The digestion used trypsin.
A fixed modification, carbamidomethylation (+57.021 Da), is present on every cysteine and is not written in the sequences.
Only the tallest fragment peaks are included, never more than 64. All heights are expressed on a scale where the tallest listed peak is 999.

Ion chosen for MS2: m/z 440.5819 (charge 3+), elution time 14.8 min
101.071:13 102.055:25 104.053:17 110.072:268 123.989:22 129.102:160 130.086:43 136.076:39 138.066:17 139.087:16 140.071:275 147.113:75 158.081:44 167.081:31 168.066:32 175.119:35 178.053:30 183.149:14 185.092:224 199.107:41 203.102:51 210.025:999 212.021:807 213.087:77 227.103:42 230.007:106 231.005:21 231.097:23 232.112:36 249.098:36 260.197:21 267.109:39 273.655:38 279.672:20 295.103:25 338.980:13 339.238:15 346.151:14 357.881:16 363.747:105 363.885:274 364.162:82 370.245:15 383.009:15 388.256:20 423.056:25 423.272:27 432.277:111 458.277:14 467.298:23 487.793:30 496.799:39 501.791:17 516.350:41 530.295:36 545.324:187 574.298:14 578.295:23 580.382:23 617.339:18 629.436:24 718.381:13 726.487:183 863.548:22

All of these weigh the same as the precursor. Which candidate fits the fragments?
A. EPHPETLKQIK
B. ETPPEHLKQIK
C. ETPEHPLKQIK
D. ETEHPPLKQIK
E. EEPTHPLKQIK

Candidate C. Tally of matched b and y ions: 8 for A, 9 for B, 12 for C, 10 for D and 10 for E.

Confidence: 99%
Fragment matches: 147.113 is y1, 260.197 is y2, 388.256 is y3, 516.350 is y4, 629.436 is y5, 726.487 is y6, 363.747 is y6++, 863.548 is y7, 432.277 is y7++, 496.799 is y8++, 545.324 is y9++, 363.885 is y9+++, 231.097 is b2, 129.102 is y1-H2O, 130.086 is y1-NH3, 370.245 is y3-H2O, 487.793 is y8-H2O++, 213.087 is b2-H2O, 102.055 is a1, 203.102 is a2, 339.238 is int PLK, 346.151 is int PEH-H2O, 364.162 is int PEH, 467.298 is int PLKQ, 574.298 is int PEHPL, 580.382 is int PLKQI, 101.071 is imm Q, 110.072 is imm H